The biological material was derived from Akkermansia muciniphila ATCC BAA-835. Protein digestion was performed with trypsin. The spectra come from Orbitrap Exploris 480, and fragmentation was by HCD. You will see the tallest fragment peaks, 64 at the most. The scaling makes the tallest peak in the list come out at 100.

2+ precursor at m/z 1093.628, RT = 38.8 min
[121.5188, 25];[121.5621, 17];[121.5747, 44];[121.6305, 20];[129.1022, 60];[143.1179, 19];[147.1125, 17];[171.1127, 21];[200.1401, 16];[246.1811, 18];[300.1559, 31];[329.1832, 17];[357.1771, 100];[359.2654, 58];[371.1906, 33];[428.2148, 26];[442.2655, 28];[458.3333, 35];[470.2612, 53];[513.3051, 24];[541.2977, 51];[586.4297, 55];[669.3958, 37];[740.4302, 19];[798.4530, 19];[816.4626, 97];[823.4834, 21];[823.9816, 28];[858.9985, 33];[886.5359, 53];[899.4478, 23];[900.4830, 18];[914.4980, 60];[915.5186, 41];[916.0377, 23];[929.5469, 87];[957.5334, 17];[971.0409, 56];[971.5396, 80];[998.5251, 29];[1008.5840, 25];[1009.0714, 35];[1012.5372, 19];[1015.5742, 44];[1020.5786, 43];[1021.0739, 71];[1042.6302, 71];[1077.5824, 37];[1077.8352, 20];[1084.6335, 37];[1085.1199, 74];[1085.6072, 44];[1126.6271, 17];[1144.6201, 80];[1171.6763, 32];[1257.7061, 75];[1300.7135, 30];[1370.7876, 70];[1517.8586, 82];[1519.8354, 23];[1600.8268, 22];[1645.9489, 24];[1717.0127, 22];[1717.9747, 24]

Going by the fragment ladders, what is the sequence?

The precursor ion (m/z 1093.628, charge 2+) has a neutral mass of 2185.241 Da.

Start at 19.018 (water plus a proton) and follow the y series from the C-terminus:
y1 147.1125: +128.0947 = K
y2 246.1811: +99.0686 = V
y3 359.2654: +113.0843 = L/I
y4 458.3333: +99.0679 = V
y5 586.4297: +128.0964 = K
y(n) 886.5359: +300.1062 = a gap that could be H + Y, or N + W
y(n) 1015.5742: +129.0383 = E
y(n) 1144.6201: +129.0459 = E
y(n) 1257.7061: +113.0860 = L/I
y(n) 1370.7876: +113.0815 = L/I
y(n) 1517.8586: +147.0710 = F
y(n) 1645.9489: +128.0903 = K
Intact peptide (MH+) less the final y ion: 540.30 = an unassigned stretch

b series, read from the N-terminus, starting from a proton (1.007):
b2 171.1127: +170.1054 = a gap that could be A + V, or G + L/I
b(n) 357.1771: +186.0644 = a gap that could be W, or A + D, or E + G
b(n) 470.2612: +113.0841 = L/I
b(n) 541.2977: +71.0365 = A
b(n) 669.3958: +128.0981 = K
b(n) 816.4626: +147.0668 = F
b(n) 929.5469: +113.0843 = L/I
b(n) 1042.6302: +113.0833 = L/I
b(n) 1171.6763: +129.0461 = E
b(n) 1300.7135: +129.0372 = E
b(n) 1600.8268: +300.1133 = a gap that could be H + Y, or N + W

Partial sequence: (170.1054 Da)(186.0644 Da)LAKFLLEE(300.1133 Da)KVLVK. Read L as L or I.

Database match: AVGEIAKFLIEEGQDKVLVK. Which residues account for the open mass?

- AV: calculated 170.106, observed 170.1054
- GE: calculated 186.064, observed 186.0644
- GQD: calculated 300.107, observed 300.1133
The whole peptide comes to 2185.236 Da, against 2185.241 measured.

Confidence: confident, 99%
Annotated peaks:
ion	m/z
y1-H2O+	129.1022
a2+	143.1179
y1+	147.1125
b2+	171.1127
a3+	200.1401
y2+	246.1811
int. GEI	300.1559
a4+	329.1832
b4+	357.1771
y3+	359.2654
int. GEIA	371.1906
a5+	442.2655
y4+	458.3333
b5+	470.2612
b10-NH3++	513.3051
b6+	541.2977
y5+	586.4297
b7+	669.3958
b8-H2O+	798.4530
b8+	816.4626
y14++	823.4834
y14++ isotope	823.9816
y15++	858.9985
y8+	886.5359
b17++	914.4980
b9+	929.5469
b18++	971.0409
b18++ isotope	971.5396
y9+	1015.5742
b19++	1020.5786
b19++ isotope	1021.0739
b10+	1042.6302
precursor-NH3++	1085.1199
y10+	1144.6201
b11+	1171.6763
y11+	1257.7061
b12+	1300.7135
y12+	1370.7876
y13+	1517.8586
b15+	1600.8268
y14+	1645.9489